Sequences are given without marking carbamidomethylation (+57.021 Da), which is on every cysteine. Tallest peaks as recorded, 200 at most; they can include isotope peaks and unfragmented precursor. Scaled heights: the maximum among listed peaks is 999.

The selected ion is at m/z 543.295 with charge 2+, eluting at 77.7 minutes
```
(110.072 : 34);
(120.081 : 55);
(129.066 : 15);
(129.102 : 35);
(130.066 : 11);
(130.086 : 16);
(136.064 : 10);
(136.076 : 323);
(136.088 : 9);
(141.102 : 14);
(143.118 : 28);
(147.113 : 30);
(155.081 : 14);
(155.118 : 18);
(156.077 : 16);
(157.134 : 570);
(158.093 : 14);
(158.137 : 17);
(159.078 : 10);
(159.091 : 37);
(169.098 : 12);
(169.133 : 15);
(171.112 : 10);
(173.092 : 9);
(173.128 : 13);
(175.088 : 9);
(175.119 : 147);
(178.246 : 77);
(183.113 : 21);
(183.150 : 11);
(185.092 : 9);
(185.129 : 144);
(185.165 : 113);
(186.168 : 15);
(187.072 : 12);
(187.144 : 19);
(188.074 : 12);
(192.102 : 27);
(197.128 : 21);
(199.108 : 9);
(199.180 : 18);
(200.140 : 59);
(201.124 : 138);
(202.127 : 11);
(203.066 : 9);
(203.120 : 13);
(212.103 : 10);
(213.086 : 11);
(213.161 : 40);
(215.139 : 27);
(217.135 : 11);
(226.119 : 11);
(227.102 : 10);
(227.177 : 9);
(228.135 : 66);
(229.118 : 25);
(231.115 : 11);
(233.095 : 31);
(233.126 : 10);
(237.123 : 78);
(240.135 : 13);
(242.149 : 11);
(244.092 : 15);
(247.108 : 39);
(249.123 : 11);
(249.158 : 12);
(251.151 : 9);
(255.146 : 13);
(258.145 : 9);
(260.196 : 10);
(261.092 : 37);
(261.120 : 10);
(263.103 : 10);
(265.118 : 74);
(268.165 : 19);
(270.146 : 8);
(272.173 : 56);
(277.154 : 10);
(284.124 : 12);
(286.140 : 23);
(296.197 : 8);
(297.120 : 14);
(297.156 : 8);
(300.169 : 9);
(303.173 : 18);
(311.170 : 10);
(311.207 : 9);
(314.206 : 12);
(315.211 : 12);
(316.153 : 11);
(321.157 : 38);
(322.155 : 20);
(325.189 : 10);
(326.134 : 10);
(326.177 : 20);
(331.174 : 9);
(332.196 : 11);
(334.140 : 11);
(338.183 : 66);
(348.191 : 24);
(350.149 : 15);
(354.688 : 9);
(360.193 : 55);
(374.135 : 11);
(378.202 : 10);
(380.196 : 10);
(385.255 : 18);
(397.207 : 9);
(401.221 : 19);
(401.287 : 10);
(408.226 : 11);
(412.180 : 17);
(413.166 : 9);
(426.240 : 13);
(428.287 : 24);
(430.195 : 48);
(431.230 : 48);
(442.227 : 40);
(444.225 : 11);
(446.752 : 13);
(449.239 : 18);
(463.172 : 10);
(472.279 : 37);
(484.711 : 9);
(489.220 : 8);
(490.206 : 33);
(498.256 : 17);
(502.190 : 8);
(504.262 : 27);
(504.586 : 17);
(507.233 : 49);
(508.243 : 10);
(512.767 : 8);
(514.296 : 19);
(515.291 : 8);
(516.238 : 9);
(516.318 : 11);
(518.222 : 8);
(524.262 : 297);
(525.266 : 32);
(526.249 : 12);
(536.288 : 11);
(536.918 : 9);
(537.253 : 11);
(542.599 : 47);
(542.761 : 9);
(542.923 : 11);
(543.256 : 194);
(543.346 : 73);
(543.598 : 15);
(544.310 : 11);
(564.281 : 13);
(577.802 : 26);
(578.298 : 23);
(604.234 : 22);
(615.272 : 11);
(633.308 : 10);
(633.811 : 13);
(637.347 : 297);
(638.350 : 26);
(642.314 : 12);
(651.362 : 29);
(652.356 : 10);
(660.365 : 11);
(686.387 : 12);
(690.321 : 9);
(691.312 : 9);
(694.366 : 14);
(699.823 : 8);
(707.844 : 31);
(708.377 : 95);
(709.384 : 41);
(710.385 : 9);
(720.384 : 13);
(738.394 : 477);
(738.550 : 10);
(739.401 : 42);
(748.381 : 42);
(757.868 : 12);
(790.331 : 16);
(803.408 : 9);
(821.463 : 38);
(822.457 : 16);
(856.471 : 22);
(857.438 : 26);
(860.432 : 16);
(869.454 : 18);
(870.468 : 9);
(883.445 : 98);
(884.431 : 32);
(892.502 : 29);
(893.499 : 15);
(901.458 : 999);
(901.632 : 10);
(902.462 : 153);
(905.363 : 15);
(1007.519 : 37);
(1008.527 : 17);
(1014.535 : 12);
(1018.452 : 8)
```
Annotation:
175.119 → y1
338.183 → y2
524.262 → y3
637.347 → y4
738.394 → y5
901.458 → y6
1014.535 → y7
185.129 → b2
348.191 → b3
449.239 → b4
158.093 → y1-17
321.157 → y2-17
507.233 → y3-17
720.384 → y5-18
883.445 → y6-18
884.431 → y6-17
442.227 → y6-18^2
431.230 → b4-18
157.134 → a2
187.144 → int. TI-28
197.128 → int. TI-18
215.139 → int. TI
237.123 → int. YT-28
247.108 → int. YT-18
249.158 → int. IY-28
265.118 → int. YT
277.154 → int. IY
300.169 → int. IW
322.155 → int. WY-28
350.149 → int. WY
360.193 → int. IYT-18
378.202 → int. IYT
401.221 → int. TIW
564.281 → int. YTIW
136.076 → immonium Y
159.091 → immonium W
158.137 → a2+i
525.266 → y3+i
638.350 → y4+i
739.401 → y5+i
902.462 → y6+i
Peptide call: AIYTIWYR (very strong)
Modified residues: none
Formula: C54H76N12O12
Monoisotopic mass: 1084.5706 Da
Cleavages seen: 7 of 7
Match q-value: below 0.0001
Precursor neutral mass: 1084.575 Da
Probable co-eluting peptide: IVMEFDALGHEIPR, 3+, precursor 542.95. Ions: b2 213.161, y2 272.173, y3 385.255, y4 514.296, y5 651.362, y6 708.377, y7 821.463, y8 892.502

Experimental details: Origin (species): Moorella thermoacetica ATCC 39073. The sample: strain: ATCC 39073. The peptides come from proteins digested with trypsin. Acquisition: HCD on Orbitrap Fusion Lumos.